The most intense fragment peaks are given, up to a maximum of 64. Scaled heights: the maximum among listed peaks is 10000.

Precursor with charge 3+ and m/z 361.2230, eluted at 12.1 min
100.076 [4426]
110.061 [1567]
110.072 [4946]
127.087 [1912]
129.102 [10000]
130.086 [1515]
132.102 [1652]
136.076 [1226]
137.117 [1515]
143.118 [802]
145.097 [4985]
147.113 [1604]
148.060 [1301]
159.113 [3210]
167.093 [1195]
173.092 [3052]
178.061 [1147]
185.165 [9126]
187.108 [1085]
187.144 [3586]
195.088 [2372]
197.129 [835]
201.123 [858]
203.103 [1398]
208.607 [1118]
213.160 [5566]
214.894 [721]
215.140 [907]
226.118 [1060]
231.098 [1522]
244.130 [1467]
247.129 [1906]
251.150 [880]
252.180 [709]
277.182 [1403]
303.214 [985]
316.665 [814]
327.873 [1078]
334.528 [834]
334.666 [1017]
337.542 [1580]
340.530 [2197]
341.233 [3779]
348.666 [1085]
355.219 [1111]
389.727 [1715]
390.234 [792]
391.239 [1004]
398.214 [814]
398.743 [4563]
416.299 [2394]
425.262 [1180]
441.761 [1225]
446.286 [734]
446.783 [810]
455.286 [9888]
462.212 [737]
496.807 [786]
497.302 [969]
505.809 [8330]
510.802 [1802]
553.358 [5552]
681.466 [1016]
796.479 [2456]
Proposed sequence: ATLDKHLRK 99%
Monoisotopic mass: 1080.6404 Da
Precursor error: +6.3 ppm
Cleavages seen: 8 of 8
Protein match: V(D)J recombination-activating protein 1 (RAG1, P15918)
Species: Homo sapiens
Order not fixed by the main ion series: none
Explained peaks:
100.076 [4426] "?"
110.061 [1567] "?"
110.072 [4946] "imm H"
127.087 [1912] "?"
129.102 [10000] "y1-H2O"
130.086 [1515] "y1-NH3"
132.102 [1652] "?"
136.076 [1226] "?"
137.117 [1515] "?"
143.118 [802] "?"
145.097 [4985] "a2"
147.113 [1604] "y1"
148.060 [1301] "?"
159.113 [3210] "?"
167.093 [1195] "?"
173.092 [3052] "b2"
178.061 [1147] "?"
185.165 [9126] "?"
187.108 [1085] "?"
187.144 [3586] "internal-TL-CO"
195.088 [2372] "?"
197.129 [835] "internal-TL-H2O"
201.123 [858] "?"
203.103 [1398] "?"
208.607 [1118] "?"
213.160 [5566] "?"
214.894 [721] "?"
215.140 [907] "internal-TL"
226.118 [1060] "?"
231.098 [1522] "?"
244.130 [1467] "internal-DK"
247.129 [1906] "?"
251.150 [880] "internal-HL"
252.180 [709] "?"
277.182 [1403] "y4^2+"
303.214 [985] "y2"
316.665 [814] "?"
327.873 [1078] "?"
334.528 [834] "?"
334.666 [1017] "?"
337.542 [1580] "y8^3+"
340.530 [2197] "?"
341.233 [3779] "y5^2+"
348.666 [1085] "?"
355.219 [1111] "parent-H2O^3+"
389.727 [1715] "?"
390.234 [792] "y6-NH3^2+"
391.239 [1004] "?"
398.214 [814] "?"
398.743 [4563] "y6^2+"
416.299 [2394] "y3"
425.262 [1180] "?"
441.761 [1225] "?"
446.286 [734] "?"
446.783 [810] "?"
455.286 [9888] "y7^2+"
462.212 [737] "?"
496.807 [786] "y8-H2O^2+"
497.302 [969] "?"
505.809 [8330] "y8^2+"
510.802 [1802] "?"
553.358 [5552] "y4"
681.466 [1016] "?"
796.479 [2456] "y6"

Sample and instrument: Sampled organism(s): Homo sapiens. Conditions of this sample: material: cells; extract: HLA class I bound peptides (immunoprecipitation); method: Q Exactive. Fragmentation = HCD.